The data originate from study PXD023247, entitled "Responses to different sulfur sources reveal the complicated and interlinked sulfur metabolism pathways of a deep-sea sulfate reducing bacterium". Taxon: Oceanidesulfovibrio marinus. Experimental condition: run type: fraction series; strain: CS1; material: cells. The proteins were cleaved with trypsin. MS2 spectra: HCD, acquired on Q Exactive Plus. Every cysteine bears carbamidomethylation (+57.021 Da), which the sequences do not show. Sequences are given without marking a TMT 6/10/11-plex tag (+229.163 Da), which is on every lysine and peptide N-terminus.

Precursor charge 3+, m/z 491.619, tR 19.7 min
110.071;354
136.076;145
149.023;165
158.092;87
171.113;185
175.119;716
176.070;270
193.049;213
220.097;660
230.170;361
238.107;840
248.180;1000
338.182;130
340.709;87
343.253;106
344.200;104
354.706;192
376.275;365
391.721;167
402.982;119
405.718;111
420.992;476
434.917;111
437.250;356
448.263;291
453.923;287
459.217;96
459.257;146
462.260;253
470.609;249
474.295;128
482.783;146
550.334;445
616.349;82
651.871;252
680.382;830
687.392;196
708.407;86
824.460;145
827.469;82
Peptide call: LGAESVHIVYR 99%
Formula: C64[13C]4H110N17[15N]O18
Monoisotopic mass: 1471.8350 Da
Backbone bonds with an ion: 7 of 10
From protein: NADPH-dependent glutamate synthase (gltA, A0ABX6NG49)
Protein's organism: Oceanidesulfovibrio marinus
Precursor neutral mass: 1471.835 Da
Peak annotations:
  110.071 Imm-H
  136.076 Imm-Y
  158.092 y1-NH3
  175.119 y1
  230.170 intact tag
  338.182 y2
  343.253 b1
  344.200 y5^2+
  437.250 y3
  462.260 b7^2+
  550.334 y4
  687.392 b5